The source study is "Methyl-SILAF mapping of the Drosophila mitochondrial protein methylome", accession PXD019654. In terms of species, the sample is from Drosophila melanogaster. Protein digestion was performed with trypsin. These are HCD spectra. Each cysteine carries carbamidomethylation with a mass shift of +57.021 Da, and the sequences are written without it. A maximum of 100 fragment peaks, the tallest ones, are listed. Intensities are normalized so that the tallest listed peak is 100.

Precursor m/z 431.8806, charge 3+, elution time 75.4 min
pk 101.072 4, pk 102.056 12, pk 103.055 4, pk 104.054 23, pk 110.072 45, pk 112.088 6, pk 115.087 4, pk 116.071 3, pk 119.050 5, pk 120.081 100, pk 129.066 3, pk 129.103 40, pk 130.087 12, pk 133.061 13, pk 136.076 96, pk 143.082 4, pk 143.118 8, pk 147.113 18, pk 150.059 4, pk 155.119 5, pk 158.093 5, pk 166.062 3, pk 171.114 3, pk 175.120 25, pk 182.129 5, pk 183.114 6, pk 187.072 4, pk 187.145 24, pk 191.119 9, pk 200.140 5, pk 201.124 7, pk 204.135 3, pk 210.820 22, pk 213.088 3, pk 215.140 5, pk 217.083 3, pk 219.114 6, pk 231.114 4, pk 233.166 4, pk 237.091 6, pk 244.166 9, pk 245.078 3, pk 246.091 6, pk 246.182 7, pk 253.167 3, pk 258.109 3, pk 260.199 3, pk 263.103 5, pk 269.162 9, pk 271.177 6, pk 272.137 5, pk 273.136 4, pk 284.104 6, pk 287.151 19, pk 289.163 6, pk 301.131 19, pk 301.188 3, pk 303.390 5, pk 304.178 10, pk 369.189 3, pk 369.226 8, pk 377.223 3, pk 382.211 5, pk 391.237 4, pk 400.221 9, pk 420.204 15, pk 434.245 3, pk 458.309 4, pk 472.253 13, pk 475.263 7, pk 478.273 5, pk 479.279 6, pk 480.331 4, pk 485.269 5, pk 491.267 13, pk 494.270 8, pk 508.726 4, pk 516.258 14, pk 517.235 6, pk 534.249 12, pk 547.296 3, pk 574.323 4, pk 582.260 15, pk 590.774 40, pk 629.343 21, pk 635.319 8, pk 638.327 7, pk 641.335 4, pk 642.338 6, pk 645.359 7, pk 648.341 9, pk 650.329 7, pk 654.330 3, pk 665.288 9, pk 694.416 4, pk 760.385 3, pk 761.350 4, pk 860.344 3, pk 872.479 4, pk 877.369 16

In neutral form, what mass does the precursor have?
It comes to 1292.620 Da, via (m/z − 1.00728) × 3.

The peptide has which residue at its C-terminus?
Arginine, symbol R.

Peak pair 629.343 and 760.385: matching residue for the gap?
The separation is 131.042, consistent with methionine (M) at residue mass 131.040.

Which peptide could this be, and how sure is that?
IFRPDMNMNR
Conf.: confident

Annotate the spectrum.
[(175.120, "y1 +R"), (289.163, "y2 +N"), (420.204, "y3 +M"), (534.249, "y4 +N"), (665.288, "y5 +M"), (877.369, "y7 +PD"), (517.235, "y8++ +R"), (590.774, "y9++ +F"), (629.343, "b5"), (760.385, "b6 +M"), (158.093, "y1-NH3"), (272.137, "y2-NH3"), (860.344, "y7-NH3"), (508.726, "y8-NH3++"), (582.260, "y9-NH3++"), (233.166, "a2"), (369.189, "internal RPD"), (516.258, "internal FRPD"), (104.054, "immonium M"), (112.088, "immonium R-NH3"), (120.081, "immonium F")]

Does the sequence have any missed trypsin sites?
No missed cleavages.

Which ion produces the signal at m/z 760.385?
You are looking at b6 at m/z 760.385, which corresponds to the first 6 residues (IFRPDM), charge 1+.

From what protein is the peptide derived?
Branched-chain-amino-acid aminotransferase (Bcat, Q9VYD5), residues 167 to 176.

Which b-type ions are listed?
b5 and b6.